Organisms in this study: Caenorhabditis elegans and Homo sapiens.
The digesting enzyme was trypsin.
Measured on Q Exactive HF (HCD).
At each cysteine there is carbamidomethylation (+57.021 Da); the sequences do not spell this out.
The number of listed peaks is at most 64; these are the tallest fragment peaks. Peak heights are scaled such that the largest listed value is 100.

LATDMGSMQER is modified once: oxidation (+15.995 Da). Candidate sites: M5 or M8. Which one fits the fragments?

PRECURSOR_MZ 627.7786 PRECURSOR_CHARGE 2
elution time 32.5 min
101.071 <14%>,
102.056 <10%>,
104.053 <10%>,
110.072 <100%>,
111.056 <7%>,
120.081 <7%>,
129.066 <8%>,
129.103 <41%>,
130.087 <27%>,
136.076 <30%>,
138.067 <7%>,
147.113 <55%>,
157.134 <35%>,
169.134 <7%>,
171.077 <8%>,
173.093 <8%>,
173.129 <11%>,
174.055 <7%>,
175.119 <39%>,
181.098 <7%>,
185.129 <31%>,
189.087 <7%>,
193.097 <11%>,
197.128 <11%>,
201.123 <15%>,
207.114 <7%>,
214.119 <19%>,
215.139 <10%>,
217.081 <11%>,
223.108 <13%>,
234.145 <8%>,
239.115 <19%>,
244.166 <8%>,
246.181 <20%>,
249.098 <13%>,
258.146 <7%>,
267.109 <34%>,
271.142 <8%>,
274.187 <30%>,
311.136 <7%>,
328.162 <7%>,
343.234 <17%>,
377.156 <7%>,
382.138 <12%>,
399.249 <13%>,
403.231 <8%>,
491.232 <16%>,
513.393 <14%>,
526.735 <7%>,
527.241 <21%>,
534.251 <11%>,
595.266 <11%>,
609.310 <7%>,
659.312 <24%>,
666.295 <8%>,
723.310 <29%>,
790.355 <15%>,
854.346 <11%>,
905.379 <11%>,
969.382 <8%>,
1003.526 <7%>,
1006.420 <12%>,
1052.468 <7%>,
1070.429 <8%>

site: M8 | peptide: LATDMGSM(ox)QER. M8 accounts for y5 at 666.295 and y6 at 723.310, which M5 cannot do.

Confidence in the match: 99%
Peak assignments: {"immonium Q": 101.071, "immonium E": 102.056, "immonium M": 104.053, "a2": 157.134, "y1": 175.119, "b2": 185.129, "y6-CH4SO": 659.312, "y5": 666.295, "y6": 723.310, "y7-CH4SO": 790.355, "y7": 854.346, "y8-CH4SO": 905.379, "y8": 969.382, "y9": 1070.429}